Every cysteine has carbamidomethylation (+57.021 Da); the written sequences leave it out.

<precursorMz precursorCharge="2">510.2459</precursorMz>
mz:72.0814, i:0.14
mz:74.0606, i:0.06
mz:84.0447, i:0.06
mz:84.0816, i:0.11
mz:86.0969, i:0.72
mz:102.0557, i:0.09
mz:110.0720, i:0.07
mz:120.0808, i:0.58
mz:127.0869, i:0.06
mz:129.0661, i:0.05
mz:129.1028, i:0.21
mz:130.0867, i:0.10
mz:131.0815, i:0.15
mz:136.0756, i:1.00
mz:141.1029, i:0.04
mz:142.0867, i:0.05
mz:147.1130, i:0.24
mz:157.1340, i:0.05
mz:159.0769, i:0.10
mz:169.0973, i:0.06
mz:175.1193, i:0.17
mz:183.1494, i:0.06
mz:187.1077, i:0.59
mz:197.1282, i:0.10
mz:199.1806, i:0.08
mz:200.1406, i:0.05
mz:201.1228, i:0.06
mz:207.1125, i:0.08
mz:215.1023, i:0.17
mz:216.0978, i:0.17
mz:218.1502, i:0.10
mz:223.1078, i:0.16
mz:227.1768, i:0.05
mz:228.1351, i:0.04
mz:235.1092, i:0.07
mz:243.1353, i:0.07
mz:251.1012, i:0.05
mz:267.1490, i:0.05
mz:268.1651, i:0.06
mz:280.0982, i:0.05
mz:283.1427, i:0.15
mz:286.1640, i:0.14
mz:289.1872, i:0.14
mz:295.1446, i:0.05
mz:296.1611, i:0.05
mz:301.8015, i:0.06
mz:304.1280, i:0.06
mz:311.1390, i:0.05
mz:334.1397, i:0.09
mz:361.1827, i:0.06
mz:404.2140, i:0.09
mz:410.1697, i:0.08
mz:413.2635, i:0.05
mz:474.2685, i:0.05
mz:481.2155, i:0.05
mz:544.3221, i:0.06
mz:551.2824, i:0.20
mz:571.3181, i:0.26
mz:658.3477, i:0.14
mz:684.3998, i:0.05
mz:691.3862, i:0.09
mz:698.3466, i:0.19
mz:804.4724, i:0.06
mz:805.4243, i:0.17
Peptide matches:
#1 ASYFFDAAK - 99%
Calculated mass: 1018.4760 Da | Mass error: +1.2 ppm | Intensity explained: 41% | Cleavages seen: 7 of 8 | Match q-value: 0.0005
Assignments: y1 = 147.1130, y2 = 218.1502, y3 = 289.1872, y4 = 404.2140, y5 = 551.2824, y6 = 698.3466, b2 = 159.0769, y1-H2O = 129.1028, y1-NH3 = 130.0867, y2-H2O = 200.1406, y2-NH3 = 201.1228, b3-H2O = 304.1280, a2 = 131.0815, internal FDA = 334.1397, internal FFD = 410.1697, imm(K-NH3) = 84.0816, imm(F) = 120.0808, imm(Y) = 136.0756
Further peaks fit a co-eluting peptide: DVFSPIGER (2+), giving y1 = 175.1193, b2 = 215.1023, y3 = 361.1827, y4 = 474.2685, y5 = 571.3181, y6 = 658.3477, y7 = 805.4243

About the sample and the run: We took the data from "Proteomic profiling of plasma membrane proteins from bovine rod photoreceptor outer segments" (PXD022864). Species listed for the study: Bos taurus and Mus musculus. Recorded for this sample: material: retina serial section; section number: 3. Digestion was done with trypsin. Precursors were fragmented using HCD; instrument: Q Exactive HF.